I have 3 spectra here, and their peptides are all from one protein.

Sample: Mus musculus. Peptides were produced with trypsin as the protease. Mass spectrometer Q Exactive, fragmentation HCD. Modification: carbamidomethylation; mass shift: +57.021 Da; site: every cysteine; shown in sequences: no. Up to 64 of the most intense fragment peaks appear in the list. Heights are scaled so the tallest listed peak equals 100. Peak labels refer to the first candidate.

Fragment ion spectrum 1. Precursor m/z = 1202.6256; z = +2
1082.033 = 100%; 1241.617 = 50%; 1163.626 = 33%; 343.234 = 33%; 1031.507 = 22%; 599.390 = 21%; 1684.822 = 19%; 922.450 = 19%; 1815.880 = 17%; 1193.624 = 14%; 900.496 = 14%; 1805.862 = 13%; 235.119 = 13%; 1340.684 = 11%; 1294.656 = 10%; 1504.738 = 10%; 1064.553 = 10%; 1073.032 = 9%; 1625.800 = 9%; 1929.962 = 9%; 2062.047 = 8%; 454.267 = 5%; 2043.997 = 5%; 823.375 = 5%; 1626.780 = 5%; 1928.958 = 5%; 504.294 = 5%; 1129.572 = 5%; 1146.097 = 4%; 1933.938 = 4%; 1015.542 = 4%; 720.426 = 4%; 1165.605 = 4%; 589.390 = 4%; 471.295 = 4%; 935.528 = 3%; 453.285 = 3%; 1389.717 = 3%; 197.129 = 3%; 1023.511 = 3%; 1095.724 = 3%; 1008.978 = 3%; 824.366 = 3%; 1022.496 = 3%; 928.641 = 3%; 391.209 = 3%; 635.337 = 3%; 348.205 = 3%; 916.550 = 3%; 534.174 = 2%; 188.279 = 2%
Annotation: 343.23 [y3 +PVK], 471.30 [y4 +Q], 599.39 [y5 +K], 900.50 [y7 +WD], 1241.62 [y10 +PED], 1340.68 [y11 +V], 1684.82 [y14 +SQE], 1815.88 [y15 +M], 1928.96 [y16 +L], 1082.03 [y18^2 +PH], 1146.10 [y19^2 +K], 589.39 [b5], 720.43 [b6 +M], 935.53 [b8 +SQ], 1064.55 [b9 +E], 1163.63 [b10 +V], 1389.72 [b12 +PE], 1504.74 [b13 +D], 1805.86 [b15 +WD], 1933.94 [b16 +K], 1031.51 [b17^2 +Q], 1129.57 [b19^2 +PV], 453.29 [y4-H2O], 454.27 [y4-NH3], 1073.03 [y18-H2O^2], 2044.00 [b17-H2O], 1022.50 [b17-H2O^2], 1193.62 [precursor-H2O^2], 197.13 [int. VP], 235.12 [int. PH], 348.21 [int. PHL], 1929.96 [y16 M+1]
Candidate: IKPHLMSQEVPEDWDKQPVK
Reliability: firm
Close rivals: nothing close

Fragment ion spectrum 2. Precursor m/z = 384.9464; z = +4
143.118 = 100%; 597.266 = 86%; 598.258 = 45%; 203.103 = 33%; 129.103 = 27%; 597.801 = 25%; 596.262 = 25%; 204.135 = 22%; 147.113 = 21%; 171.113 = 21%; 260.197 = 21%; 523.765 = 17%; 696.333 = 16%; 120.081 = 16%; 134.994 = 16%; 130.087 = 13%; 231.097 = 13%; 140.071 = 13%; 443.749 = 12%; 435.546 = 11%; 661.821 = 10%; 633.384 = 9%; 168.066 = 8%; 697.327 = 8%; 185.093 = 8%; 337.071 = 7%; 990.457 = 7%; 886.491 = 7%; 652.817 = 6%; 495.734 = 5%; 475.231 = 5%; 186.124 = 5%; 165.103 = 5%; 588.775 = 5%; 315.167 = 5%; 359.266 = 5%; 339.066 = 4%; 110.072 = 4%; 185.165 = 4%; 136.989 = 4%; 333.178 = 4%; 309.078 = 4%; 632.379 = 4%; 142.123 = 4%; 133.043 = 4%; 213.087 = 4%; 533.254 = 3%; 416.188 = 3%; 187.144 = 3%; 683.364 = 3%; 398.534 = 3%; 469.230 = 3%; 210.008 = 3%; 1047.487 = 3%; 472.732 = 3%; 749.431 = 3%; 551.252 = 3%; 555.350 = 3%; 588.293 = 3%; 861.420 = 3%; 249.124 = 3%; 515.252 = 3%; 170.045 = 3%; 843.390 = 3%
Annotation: 147.11 [y1 +K], 204.14 [y2 +G], 333.18 [y3 +E], 749.43 [y6 +RFL], 886.49 [y7 +H], 443.75 [y7^2], 523.77 [y8^2 +C], 398.53 [y9^3 +F], 661.82 [y10^2 +E], 475.23 [y11^3 +T], 129.10 [y1-H2O], 130.09 [y1-NH3], 186.12 [y2-H2O], 315.17 [y3-H2O], 515.25 [y8-NH3^2], 588.29 [y9-H2O^2], 652.82 [y10-H2O^2], 187.14 [a2], 110.07 [immonium H], 120.08 [immonium F], 133.04 [immonium C(cam)]
Candidate: ITEFCHRFLEGK
Reliability: firm
Close rivals: nothing close

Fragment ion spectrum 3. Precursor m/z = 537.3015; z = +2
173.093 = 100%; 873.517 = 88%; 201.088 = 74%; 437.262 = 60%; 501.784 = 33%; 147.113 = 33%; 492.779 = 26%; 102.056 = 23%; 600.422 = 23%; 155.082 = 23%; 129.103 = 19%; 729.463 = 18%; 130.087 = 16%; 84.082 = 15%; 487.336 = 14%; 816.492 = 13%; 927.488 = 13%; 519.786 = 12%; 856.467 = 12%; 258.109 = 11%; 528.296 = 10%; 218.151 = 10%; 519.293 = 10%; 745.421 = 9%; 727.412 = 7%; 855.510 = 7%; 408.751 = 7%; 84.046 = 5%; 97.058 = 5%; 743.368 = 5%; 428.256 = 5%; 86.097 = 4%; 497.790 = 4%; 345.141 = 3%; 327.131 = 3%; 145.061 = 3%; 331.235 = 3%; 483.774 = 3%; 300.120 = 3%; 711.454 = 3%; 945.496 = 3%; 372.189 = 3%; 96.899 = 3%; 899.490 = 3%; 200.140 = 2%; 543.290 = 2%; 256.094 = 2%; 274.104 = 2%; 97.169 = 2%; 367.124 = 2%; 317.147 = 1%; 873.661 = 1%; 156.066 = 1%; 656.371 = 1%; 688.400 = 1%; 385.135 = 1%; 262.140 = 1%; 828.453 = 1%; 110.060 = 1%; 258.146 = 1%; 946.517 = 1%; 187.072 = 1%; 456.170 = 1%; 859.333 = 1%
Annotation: 147.11 [y1 +K], 218.15 [y2 +A], 331.24 [y3 +L], 487.34 [y4 +R], 600.42 [y5 +I], 729.46 [y6 +E], 816.49 [y7 +S], 408.75 [y7^2], 873.52 [y8 +G], 437.26 [y8^2], 501.78 [y9^2 +E], 201.09 [b2 +AE], 258.11 [b3 +G], 345.14 [b4 +S], 743.37 [b7 +EIR], 372.19 [b7^2], 927.49 [b9 +LA], 129.10 [y1-H2O], 130.09 [y1-NH3], 200.14 [y2-H2O], 711.45 [y6-H2O], 855.51 [y8-H2O], 428.26 [y8-H2O^2], 492.78 [y9-H2O^2], 327.13 [b4-H2O], 456.17 [b5-H2O], 173.09 [a2], 317.15 [a4], 899.49 [a9], 528.30 [precursor-H2O^2], 145.06 [int. GS], 187.07 [int. EG], 256.09 [int. EGS-H2O], 274.10 [int. EGS], 84.05 [immonium E-H2O], 84.08 [immonium K-NH3], 86.10 [immonium L/I], 102.06 [immonium E]
Candidate: AEGSEIRLAK
Reliability: firm
Close rivals: nothing close

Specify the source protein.
Protein disulfide-isomerase (P4hb, P09103).

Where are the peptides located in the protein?
AEGSEIRLAK (74-83), ITEFCHRFLEGK (341-352), IKPHLMSQEVPEDWDKQPVK (353-372).

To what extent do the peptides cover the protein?
42 of 509 residues covered (8%).